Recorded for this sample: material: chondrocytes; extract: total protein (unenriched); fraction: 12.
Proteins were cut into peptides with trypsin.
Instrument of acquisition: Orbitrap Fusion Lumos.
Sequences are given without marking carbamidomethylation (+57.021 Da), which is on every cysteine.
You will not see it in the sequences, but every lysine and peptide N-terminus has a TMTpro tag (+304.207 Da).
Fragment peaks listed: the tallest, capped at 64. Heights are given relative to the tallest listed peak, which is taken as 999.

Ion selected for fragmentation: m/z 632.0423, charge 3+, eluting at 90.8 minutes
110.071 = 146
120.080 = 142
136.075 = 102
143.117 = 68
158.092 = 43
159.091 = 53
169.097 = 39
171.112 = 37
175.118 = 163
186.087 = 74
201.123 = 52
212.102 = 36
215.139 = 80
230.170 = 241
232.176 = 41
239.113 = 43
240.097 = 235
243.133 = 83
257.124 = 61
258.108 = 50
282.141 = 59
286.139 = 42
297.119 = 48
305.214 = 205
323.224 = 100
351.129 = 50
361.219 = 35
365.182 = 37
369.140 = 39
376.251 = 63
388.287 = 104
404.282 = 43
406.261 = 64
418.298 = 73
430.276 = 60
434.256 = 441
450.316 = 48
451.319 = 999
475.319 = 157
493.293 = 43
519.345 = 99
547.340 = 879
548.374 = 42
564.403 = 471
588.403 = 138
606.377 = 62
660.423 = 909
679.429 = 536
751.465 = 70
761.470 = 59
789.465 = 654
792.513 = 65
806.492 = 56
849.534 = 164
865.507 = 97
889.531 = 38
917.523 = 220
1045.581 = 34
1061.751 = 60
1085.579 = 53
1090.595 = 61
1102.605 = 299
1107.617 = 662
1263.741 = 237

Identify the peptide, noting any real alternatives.
ELLEQQGIDIK 99%

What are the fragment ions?
y1 (451.319) | y2 (564.403) | y3 (679.429) | y4 (792.513) | y5 (849.534) | b1 (434.256) | b2 (547.340) | b3 (660.423) | b4 (789.465) | b5 (917.523) | b6 (1045.581) | b7 (1102.605) | b7-NH3 (1085.579) | a1 (406.261) | a2 (519.345) | a4 (761.470) | a5 (889.531) | internal-GI-CO (143.117) | internal-QG-CO (158.092) | internal-GI (171.112) | internal-QG (186.087) | internal-LE-CO (215.139) | internal-EQ-H2O (240.097) | internal-LE (243.133) | internal-QQ (257.124) | internal-EQ (258.108) | internal-GID (286.139) | intact tag (305.214)